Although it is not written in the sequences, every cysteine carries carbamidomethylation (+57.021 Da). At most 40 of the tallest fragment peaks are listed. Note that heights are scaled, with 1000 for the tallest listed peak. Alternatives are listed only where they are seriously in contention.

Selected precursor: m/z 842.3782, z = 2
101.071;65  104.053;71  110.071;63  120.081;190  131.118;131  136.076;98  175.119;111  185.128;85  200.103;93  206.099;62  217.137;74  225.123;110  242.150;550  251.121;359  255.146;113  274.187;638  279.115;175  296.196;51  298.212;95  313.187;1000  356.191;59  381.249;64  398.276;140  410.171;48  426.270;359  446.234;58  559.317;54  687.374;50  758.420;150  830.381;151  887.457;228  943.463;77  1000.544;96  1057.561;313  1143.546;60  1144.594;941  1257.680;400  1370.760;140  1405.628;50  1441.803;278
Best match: MFFDAELSQMQTHV
Conf.: probable, 90%
Modifications: none; Chemical formula: C74H110N18O23S2; Calculated monoisotopic mass: 1682.7433 Da; Protein match: Keratin, type II cytoskeletal 5 (KRT5, P13647); Measured neutral mass: 1682.742 Da; Termini: one end was not made by the enzyme
Fragment ions:
101.071;65(Imm-Q)  104.053;71(Imm-M)  110.071;63(Imm-H)  120.081;190(Imm-F)  131.118;131(?)  136.076;98(?)  175.119;111(?)  185.128;85(?)  200.103;93(?)  206.099;62(?)  217.137;74(?)  225.123;110(?)  242.150;550(?)  251.121;359(a2)  255.146;113(y2)  274.187;638(?)  279.115;175(b2)  296.196;51(?)  298.212;95(?)  313.187;1000(?)  356.191;59(y3)  381.249;64(?)  398.276;140(?)  410.171;48(?)  426.270;359(?)  446.234;58(?)  559.317;54(?)  687.374;50(?)  758.420;150(?)  830.381;151(y7)  887.457;228(?)  943.463;77(y8)  1000.544;96(?)  1057.561;313(?)  1143.546;60(y10)  1144.594;941(?)  1257.680;400(?)  1370.760;140(?)  1405.628;50(y12)  1441.803;278(?)

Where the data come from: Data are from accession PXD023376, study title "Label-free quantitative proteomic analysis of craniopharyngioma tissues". Sample origin: Homo sapiens. Recorded for this sample: material: tumor tissue; clinical group: papillary craniopharyngioma. Protease for the digest: trypsin. Tandem mass spectra were obtained on Q Exactive Plus by means of HCD fragmentation.